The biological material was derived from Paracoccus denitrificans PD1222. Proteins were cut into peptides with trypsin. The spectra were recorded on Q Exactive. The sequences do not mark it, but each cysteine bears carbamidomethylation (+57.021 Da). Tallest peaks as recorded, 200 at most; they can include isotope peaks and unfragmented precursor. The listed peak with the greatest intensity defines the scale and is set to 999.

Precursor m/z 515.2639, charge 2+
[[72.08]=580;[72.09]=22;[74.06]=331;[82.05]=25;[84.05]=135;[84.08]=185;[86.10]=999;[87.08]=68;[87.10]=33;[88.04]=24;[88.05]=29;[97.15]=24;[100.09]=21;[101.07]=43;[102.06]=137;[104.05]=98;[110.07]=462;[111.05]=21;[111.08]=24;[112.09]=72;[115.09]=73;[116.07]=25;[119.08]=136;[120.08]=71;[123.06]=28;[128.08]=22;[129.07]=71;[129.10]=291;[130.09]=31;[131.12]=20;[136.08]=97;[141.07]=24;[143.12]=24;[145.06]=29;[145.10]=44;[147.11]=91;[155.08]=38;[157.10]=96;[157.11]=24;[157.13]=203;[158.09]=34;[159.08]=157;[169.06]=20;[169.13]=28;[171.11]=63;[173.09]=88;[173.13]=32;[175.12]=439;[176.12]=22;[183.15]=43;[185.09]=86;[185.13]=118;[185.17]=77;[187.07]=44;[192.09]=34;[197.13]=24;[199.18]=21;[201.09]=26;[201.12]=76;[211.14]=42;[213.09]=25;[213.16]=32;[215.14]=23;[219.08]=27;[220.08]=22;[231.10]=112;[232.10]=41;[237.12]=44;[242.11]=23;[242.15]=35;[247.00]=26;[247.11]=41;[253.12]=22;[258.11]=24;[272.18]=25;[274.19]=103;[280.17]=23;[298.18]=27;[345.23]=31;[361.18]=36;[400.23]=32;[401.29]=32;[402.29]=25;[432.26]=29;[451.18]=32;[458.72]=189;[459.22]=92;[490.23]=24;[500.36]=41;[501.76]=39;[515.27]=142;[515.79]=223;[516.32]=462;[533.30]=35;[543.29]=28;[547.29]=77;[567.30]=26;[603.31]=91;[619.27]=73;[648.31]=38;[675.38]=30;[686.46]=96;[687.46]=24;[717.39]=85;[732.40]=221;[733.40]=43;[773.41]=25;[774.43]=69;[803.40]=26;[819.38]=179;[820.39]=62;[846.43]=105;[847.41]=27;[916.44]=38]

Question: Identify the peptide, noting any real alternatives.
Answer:
1. LPSIEEGER (99%)

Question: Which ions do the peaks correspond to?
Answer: 175.12 y1, 361.18 y3, 490.23 y4, 619.27 y5, 819.38 y7, 916.44 y8, 458.72 y8++, 211.14 b2, 298.18 b3, 157.11 y1-H2O, 158.09 y1-NH3, 280.17 b3-H2O, 183.15 a2, 84.05 immonium E-H2O, 86.10 immonium L/I, 102.06 immonium E, 112.09 immonium R-NH3, 87.10 immonium L/I isotope, 176.12 y1 isotope, 459.22 y8++ isotope, 820.39 y7 isotope

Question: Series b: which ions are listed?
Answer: b2 and b3.

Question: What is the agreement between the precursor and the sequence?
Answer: The deviation from the calculated m/z of 515.2642 is -0.6 ppm.